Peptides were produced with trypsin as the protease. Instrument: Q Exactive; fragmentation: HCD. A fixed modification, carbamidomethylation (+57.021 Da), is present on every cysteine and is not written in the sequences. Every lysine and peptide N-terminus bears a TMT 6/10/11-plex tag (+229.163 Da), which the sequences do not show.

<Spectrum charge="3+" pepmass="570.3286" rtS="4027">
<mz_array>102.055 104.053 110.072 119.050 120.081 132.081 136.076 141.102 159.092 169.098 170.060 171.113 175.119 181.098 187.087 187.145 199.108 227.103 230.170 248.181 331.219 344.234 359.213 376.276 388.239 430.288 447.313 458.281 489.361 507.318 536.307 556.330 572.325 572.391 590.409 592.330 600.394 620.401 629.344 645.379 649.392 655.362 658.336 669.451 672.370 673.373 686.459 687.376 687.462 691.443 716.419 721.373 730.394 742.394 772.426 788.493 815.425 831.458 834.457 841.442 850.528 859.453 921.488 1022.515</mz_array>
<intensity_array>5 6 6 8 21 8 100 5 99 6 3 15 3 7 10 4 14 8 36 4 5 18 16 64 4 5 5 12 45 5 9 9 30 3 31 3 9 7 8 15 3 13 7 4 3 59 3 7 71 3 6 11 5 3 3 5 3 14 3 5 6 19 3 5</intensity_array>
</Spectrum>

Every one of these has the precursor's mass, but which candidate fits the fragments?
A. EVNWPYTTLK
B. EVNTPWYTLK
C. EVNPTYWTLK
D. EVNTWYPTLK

D, that is, EVNTWYPTLK. Compare the matched b and y ions: 7 for A, 7 for B, 6 for C and 12 for D.

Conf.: very strong, 99%
Peak labels:
imm. Y 136.076
imm. W 159.092
y(4) 687.462
y(1) 376.276
b(4) 673.373
y(2) 489.361
cleaved tag 230.170
y(3) 590.409
b(3) 572.325
b(5) 859.453
y(4) 2+ 344.234
b(1) 359.213
a(4) 645.379
int. PT-CO 171.113
a(5) 831.458
int. PT 199.108
b(4)-H2O 655.362
b(2) 458.281
int. PT-H2O 181.098
y(5) 850.528
a(1) 331.219
b(6) 1022.515
b(5)-H2O 841.442
imm. E 102.055
a(2) 430.288
y(4)-H2O 669.451